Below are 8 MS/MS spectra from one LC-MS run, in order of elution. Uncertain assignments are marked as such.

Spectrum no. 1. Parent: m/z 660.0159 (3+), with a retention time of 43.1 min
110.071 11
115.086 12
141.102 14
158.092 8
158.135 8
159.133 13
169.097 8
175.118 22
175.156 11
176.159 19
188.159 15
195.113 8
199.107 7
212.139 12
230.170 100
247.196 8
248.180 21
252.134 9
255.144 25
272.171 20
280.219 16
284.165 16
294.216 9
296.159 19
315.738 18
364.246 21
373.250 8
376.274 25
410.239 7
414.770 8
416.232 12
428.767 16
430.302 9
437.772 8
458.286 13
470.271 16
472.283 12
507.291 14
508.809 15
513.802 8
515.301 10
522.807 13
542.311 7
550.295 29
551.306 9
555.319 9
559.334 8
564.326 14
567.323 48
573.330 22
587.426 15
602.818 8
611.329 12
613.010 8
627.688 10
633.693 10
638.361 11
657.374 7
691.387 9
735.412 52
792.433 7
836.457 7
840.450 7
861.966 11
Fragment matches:
- y1-17, 158.092
- y1, 175.118
- cleaved tag, 230.170
- y2-17, 255.144
- y2, 272.171
- y5^2, 284.165
- b1^2, 294.216
- int PPT, 296.159
- b3-98^2, 364.246
- b4-98^2, 428.767
- y4, 470.271
- b5-98^2, 472.283
- b6-98^2, 522.807
- y5-17, 550.295
- y5, 567.323
- b7-98^2, 573.330
- b1, 587.426
- y6, 638.361
- b9-98^2, 657.374
- y7, 735.412
- y8, 836.457
Putative peptide: [TMT6plex]-K[TMT6plex]AS[Phospho]ESTTPAPPTPR (prob. 0.50) / [TMT6plex]-K[TMT6plex]ASES[Phospho]TTPAPPTPR (prob. 0.40)
Localization is not certain.
Organism: Homo sapiens

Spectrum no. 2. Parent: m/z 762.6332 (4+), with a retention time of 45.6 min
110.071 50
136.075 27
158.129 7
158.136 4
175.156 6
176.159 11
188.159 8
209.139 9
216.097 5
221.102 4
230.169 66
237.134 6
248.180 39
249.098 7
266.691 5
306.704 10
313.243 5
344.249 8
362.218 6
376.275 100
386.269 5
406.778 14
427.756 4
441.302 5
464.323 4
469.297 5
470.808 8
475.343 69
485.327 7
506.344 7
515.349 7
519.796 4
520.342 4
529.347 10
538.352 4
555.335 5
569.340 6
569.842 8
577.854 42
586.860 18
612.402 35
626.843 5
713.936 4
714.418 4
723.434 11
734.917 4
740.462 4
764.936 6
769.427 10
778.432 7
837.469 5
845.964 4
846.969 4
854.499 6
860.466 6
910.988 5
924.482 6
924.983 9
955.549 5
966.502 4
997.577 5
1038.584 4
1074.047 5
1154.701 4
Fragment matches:
- immonium H, 110.071
- immonium Y, 136.075
- int HV-28, 209.139
- int TN, 216.097
- cleaved tag, 230.169
- int HV, 237.134
- y3^2, 306.704
- y4-17^2, 362.218
- y1, 376.275
- b1, 386.269
- b3-98^2, 406.778
- y5^2, 427.756
- b4-98^2, 470.808
- y2, 475.343
- b4^2, 519.796
- b5-98^2, 520.342
- b6-98^2, 577.854
- y3, 612.402
- b6^2, 626.843
- y4-17, 723.434
- b10-98^2, 734.917
- y4, 740.462
- b11-98^2, 778.432
- y5-17, 837.469
- y5, 854.499
- b13-98^2, 924.482
- b13-98^2 13C, 924.983
- y6, 955.549
- b4, 1038.584
- b6-98, 1154.701
Putative peptide: [TMT6plex]-RK[TMT6plex]S[Phospho]QVN[Deamidated]GEAGSYEM[Oxidation]TNQHVK[TMT6plex] (prob. 0.90)
Error: -3.8 ppm
Intensity explained: 68%
Organism: Homo sapiens
Residues the ladder does not order: K2-Q4, V5-N6, G7-M14

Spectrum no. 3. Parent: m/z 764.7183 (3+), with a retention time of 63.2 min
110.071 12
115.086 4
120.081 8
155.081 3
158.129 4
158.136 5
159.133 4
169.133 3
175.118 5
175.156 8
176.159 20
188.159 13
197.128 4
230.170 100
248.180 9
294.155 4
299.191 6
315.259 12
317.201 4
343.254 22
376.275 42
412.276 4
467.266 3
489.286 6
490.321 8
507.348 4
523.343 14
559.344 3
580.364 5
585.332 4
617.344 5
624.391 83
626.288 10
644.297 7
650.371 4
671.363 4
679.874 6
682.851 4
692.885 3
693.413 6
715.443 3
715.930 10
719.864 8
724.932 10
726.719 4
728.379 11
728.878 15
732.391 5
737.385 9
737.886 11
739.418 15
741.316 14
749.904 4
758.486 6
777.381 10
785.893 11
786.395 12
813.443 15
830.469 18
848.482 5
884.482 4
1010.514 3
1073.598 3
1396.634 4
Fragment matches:
- immonium F, 120.081
- cleaved tag, 230.170
- a1, 315.259
- b1, 343.254
- y1, 376.275
- b2, 490.321
- y2, 523.343
- b3-18, 559.344
- b10-17^2, 671.363
- b10^2, 679.874
- b4-18, 715.443
- b11-18^2, 728.379
- b11-17^2, 728.878
- b11^2, 737.385
- b11^2 13C, 737.886
- b12-17^2, 785.893
- b12-17^2 13C, 786.395
- b5-18, 830.469
- b5, 848.482
- b8, 1073.598
Putative peptide: [TMT6plex]-LFSRDAPGREDNT[Phospho]FK[TMT6plex] isolated at M+1 (prob. 0.45) / [TMT6plex]-LFS[Phospho]RDAPGREDNTFK[TMT6plex] isolated at M+1 (prob. 0.30) / [TMT6plex]-LFSRDAPGREDN[Deamidated]T[Phospho]FK[TMT6plex] (prob. 0.20)
Organism: Homo sapiens

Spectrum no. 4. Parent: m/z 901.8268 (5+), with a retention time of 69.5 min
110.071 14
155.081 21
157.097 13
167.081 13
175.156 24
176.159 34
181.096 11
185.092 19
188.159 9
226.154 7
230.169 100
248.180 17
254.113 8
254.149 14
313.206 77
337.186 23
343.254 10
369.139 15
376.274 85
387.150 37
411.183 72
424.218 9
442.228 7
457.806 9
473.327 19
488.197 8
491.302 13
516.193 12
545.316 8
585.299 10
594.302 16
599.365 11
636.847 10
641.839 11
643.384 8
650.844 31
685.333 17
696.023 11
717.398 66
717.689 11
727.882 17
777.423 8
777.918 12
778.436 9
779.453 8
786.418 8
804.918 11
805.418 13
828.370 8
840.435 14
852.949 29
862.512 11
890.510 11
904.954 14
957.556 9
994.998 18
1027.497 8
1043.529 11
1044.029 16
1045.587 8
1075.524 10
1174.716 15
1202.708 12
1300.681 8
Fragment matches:
- immonium H, 110.071
- cleaved tag, 230.169
- int PGV, 254.149
- y1, 376.274
- int PSSD, 387.150
- b1, 411.183
- int PGVTS, 442.228
- y2, 491.302
- int PSSDE, 516.193
- b8-98^2, 545.316
- b8-18^2, 585.299
- b8^2, 594.302
- b9-18^2, 641.839
- b9^2, 650.844
- y4, 717.398
- b11^2, 727.882
- b12^2, 777.423
- b12^2 13C, 777.918
- b5-98, 778.436
- y5-98, 786.418
- y12-98^2, 804.918
- y12-98^2 13C, 805.418
- y13-98^2, 840.435
- y14-98^2, 904.954
- y17-98^2, 1075.524
- b9-98, 1202.708
- b9, 1300.681
Putative peptide: [TMT6plex]-T[Phospho]PPRDLPTIPGVTSPSSDEPPM[Oxidation]EASQSHLRNS[Phospho]PEDK[TMT6plex] isolated at M+1 (prob. 0.75) / [TMT6plex]-T[Phospho]PPRDLPTIPGVTSPSSDEPPM[Oxidation]EASQS[Phospho]HLRNSPEDK[TMT6plex] isolated at M+1 (prob. 0.05) / [TMT6plex]-T[Phospho]PPRDLPTIPGVTSPSSDEPPM[Oxidation]EAS[Phospho]QSHLRNSPEDK[TMT6plex] isolated at M+1 (prob. 0.05)
Localization is not certain.
Organism: Homo sapiens

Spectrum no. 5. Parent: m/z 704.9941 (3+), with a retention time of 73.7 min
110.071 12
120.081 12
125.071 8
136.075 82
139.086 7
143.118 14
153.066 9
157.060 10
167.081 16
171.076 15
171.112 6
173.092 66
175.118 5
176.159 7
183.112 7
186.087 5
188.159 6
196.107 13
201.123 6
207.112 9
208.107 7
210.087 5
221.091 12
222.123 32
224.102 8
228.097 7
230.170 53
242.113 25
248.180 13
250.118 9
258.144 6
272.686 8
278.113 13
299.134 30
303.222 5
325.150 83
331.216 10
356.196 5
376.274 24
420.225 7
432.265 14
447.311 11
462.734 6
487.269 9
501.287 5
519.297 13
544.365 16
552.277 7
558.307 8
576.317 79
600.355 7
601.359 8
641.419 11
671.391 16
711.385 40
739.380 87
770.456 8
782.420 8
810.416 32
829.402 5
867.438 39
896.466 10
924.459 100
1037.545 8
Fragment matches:
- immonium Y, 136.075
- int GL-28, 143.118
- int GL, 171.112
- y2, 173.092
- int LS-18, 183.112
- int AGG, 186.087
- int LS, 201.123
- int GY, 221.091
- cleaved tag, 230.170
- y3-98, 242.113
- int GLS, 258.144
- int YGG, 278.113
- a1, 303.222
- b1, 331.216
- b2, 432.265
- b3-18, 501.287
- b3, 519.297
- b4-18, 558.307
- b4, 576.317
- a5, 711.385
- b5, 739.380
- a6, 782.420
- b6, 810.416
- b7, 867.438
- a8, 896.466
- b8, 924.459
- b9, 1037.545
Putative peptide: [TMT6plex]-TTSGYAGGLSSAYGGLTS[Phospho]PG (prob. 0.60) / [TMT6plex]-TTSGYAGGLS[Phospho]SAYGGLTSPG (prob. 0.20) / [TMT6plex]-TTSGYAGGLSS[Phospho]AYGGLTSPG (prob. 0.15)
Localization is not certain.
Organism: Homo sapiens

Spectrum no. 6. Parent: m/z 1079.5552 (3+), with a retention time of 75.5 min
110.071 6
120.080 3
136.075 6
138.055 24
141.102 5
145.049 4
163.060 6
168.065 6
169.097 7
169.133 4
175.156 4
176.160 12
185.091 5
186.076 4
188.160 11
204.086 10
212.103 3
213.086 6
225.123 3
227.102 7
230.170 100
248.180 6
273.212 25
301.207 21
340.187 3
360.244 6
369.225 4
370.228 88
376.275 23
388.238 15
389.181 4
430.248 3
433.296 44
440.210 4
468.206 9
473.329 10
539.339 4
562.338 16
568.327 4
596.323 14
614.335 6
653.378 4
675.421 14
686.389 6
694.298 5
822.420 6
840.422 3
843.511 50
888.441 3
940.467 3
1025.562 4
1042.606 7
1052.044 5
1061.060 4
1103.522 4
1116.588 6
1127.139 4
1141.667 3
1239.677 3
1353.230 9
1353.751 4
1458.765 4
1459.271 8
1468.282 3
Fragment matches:
- immonium Y, 136.075
- int PA-28, 141.102
- int PA, 169.097
- int PE, 227.102
- cleaved tag, 230.170
- a1, 273.212
- b1, 301.207
- int PEL, 340.187
- b2-98, 370.228
- y1, 376.275
- int PYQ, 389.181
- y2, 433.296
- a2, 440.210
- b2, 468.206
- y3, 562.338
- b4-98, 596.323
- y4, 675.421
- b4, 694.298
- b6-98, 822.420
- y6, 843.511
- y8, 1042.606
- y9, 1141.667
- y11-64, 1353.751
Putative peptide: [TMT6plex]-AS[Phospho]PEPELQLRPYQM[Oxidation]EVAQPALEGK[TMT6plex] isolated at M+1 (prob. 0.90)
Intensity explained: 65%
Organism: Homo sapiens
Residues the ladder does not order: P3-E4, P5-E15, A17-Q18, P19-A20

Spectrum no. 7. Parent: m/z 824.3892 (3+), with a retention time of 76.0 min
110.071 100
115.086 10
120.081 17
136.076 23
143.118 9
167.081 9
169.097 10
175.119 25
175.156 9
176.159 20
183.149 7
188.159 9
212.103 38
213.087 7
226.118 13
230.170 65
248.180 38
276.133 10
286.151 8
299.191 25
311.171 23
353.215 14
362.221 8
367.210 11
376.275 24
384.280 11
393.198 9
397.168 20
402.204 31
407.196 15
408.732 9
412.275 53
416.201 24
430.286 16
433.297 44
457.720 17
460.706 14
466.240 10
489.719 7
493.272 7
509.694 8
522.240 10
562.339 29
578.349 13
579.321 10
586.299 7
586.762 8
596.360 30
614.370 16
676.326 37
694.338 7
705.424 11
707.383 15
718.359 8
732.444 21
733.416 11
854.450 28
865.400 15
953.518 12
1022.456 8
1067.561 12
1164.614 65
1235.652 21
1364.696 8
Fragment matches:
- immonium H, 110.071
- immonium F, 120.081
- immonium Y, 136.076
- int AP, 169.097
- y1, 175.119
- int PN, 212.103
- cleaved tag, 230.170
- int FQ, 276.133
- y2-17, 286.151
- int PNV, 311.171
- b5-98^2, 367.210
- b1, 397.168
- b5-18^2, 407.196
- b2-98, 412.275
- b5^2, 416.201
- y3, 466.240
- b6^2, 489.719
- y4, 579.321
- int PNVFQ, 586.299
- b4-98, 596.360
- b4-18, 676.326
- b4, 694.338
- y5, 707.383
- b5-98, 733.416
- y6, 854.450
- y7, 953.518
- y8, 1067.561
- y9, 1164.614
- y10, 1235.652
- y11, 1364.696
Putative peptide: [TMT6plex]-S[Phospho]LPSHM[Oxidation]EEAPNVFQLYQR (prob. 0.98)
Error: -3.9 ppm
Intensity explained: 59%
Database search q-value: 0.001
Organism: Homo sapiens
Residues the ladder does not order: L2-S4, Y16-Q17

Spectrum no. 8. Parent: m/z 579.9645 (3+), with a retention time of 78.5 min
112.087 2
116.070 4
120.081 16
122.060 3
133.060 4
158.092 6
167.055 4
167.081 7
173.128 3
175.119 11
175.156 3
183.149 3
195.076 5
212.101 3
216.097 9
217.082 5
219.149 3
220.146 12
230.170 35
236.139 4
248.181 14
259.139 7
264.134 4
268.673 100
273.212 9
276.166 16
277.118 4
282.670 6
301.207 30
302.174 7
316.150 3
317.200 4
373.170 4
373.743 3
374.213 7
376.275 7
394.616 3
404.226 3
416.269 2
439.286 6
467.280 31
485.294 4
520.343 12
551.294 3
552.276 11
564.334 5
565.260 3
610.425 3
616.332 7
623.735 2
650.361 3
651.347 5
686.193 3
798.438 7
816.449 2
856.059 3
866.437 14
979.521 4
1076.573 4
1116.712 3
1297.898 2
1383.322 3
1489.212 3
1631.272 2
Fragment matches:
- immonium R-17, 112.087
- immonium F, 120.081
- y1-17, 158.092
- y1, 175.119
- cleaved tag, 230.170
- y2-17, 259.139
- a1, 273.212
- y2, 276.166
- b1, 301.207
- y3, 404.226
- b3-98, 467.280
- y4, 551.294
- b4-98, 564.334
- b3, 565.260
- y5, 650.361
Putative peptide: [TMT6plex]-APS[Phospho]PPLSQVFQTR isolated at M+1 (prob. 0.75) / [TMT6plex]-APSPPLS[Phospho]QVFQTR isolated at M+1 (prob. 0.05)
Localization is not certain.

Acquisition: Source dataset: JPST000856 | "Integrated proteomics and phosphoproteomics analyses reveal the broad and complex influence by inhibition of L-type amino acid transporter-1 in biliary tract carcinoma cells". Origin (species): Homo sapiens. Four biliary tract cancer cell lines were treated with the LAT1-specific inhibitor JPH203 to examine changes in protein expression and phosphorylation signalling. Treated and control samples of each cell line were labelled with tandem mass tags and analysed as whole proteome and as IMAC-enriched phosphoproteome, each labelled set split into several fractions. Experimental condition: strain: KKU-100; material: biliary tract cancer cells; extract: IMAC phosphopeptide enrichment. The peptides result from digestion with trypsin. The instrument in this experiment was Q Exactive.